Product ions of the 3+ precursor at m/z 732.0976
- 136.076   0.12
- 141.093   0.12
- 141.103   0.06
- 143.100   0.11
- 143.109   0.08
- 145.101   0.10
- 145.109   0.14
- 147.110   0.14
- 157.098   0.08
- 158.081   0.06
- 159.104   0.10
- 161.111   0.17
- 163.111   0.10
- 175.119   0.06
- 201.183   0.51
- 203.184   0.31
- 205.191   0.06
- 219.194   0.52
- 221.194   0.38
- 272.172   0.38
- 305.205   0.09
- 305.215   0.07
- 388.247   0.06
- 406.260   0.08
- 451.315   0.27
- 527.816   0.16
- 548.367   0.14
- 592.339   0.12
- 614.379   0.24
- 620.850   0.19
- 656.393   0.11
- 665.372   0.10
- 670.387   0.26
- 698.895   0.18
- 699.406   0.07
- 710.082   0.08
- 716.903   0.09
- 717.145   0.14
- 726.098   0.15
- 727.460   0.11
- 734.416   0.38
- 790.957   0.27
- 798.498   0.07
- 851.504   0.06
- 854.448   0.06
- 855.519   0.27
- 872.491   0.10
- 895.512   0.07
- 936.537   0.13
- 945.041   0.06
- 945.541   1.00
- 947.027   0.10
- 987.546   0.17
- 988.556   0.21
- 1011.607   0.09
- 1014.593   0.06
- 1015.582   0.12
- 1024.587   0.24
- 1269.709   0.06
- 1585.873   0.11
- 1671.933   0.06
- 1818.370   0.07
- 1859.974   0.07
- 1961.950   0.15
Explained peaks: 451.315 y1 +K[+304.2054]; 614.379 y2 +Y; 727.460 y3 +L; 798.498 y4 +A; 855.519 y5 +G; 1011.607 y7 +GV; 1269.709 y9 +EE; 851.504 y10^2+ +K[+304.2054]; 406.260 b1 +[+304.2054]-T; 527.816 b4^2+ +SK[+304.2054]E; 592.339 b5^2+ +E; 620.850 b6^2+ +G; 670.387 b7^2+ +V; 698.895 b8^2+ +G; 734.416 b9^2+ +A; 790.957 b10^2+ +L; 872.491 b11^2+ +Y; 726.098 precursor-H2O^3+; 136.076 immonium Y; 305.215 cleaved tag; 699.406 b8^2+ isotope
Top candidate: [+304.2054]-TSK[+304.2054]EEGVGALYK[+304.2054], 99%
PTMs: an iTRAQ 8-plex tag on the N-terminus, an iTRAQ 8-plex tag on K3 and an iTRAQ 8-plex tag on K12
Formula: C77[13C]21H164N23[15N]3O29
Theoretical neutral mass: 2193.2773 Da
Order not shown by the fragments: none

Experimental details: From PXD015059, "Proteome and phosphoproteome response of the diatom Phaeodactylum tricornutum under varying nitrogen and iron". The biological source of the sample is Phaeodactylum tricornutum. The diatom Phaeodactylum tricornutum was grown under varying iron levels over a diel cycle, or under short-term nitrogen changes with different nitrogen sources. The proteome and phosphoproteome were profiled with iTRAQ labelling to find phosphorylation changes tied to nutrient status. Experimental condition: material: cells; fraction: fraction 3. MS used: LTQ Orbitrap Velos.